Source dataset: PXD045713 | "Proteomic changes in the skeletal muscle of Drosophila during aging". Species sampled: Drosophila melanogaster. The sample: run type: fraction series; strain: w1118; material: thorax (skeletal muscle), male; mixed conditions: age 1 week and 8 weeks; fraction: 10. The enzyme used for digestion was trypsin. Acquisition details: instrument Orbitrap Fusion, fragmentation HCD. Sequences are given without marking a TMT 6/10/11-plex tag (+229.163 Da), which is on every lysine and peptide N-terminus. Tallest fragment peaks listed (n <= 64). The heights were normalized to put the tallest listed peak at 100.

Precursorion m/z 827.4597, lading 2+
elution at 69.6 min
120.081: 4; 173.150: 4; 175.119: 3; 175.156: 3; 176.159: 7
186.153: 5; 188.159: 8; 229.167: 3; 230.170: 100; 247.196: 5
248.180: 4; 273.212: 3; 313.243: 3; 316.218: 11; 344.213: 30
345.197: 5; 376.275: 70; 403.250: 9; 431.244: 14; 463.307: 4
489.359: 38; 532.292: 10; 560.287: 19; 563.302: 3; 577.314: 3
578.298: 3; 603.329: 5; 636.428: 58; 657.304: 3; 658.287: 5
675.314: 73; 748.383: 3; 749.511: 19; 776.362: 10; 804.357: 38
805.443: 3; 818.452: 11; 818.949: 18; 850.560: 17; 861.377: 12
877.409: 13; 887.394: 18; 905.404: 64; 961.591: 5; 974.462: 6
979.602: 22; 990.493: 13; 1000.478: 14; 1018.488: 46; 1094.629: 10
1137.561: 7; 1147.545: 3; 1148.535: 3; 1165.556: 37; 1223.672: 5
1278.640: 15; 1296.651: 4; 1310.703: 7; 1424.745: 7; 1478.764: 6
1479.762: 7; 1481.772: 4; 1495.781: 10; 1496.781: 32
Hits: {"NSEDETIFLK": 0.99}
PTMs: only the fixed ones; Chemical formula: C68[13C]8H122N14[15N]2O24; Error: +1.3 ppm; Share of listed intensity explained: 84%; Backbone bonds with an ion: 9 of 9; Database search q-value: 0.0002; Protein: GEO11412p1 (Dmel\CG15201, Q9VZ24); Protein positions: 42-51; Order taken from the database: none
Assigned peaks:
mz,ion
120.081,F immonium
230.170,intact tag
316.218,a1+
344.213,b1+
376.275,y1+
403.250,a2+
431.244,b2+
489.359,y2+
532.292,a3+
560.287,b3+
603.329,y8-H2O++
636.428,y3+
657.304,b4-H2O+
658.287,b4-NH3+
675.314,b4+
749.511,y4+
776.362,a5+
804.357,b5+
818.452,p-H2O++
818.949,p-NH3++
850.560,y5+
877.409,a6+
887.394,b6-H2O+
905.404,b6+
961.591,y6-H2O+
979.602,y6+
990.493,a7+
1000.478,b7-H2O+
1018.488,b7+
1094.629,y7+
1137.561,a8+
1147.545,b8-H2O+
1148.535,b8-NH3+
1165.556,b8+
1223.672,y8+
1278.640,b9+
1310.703,y9+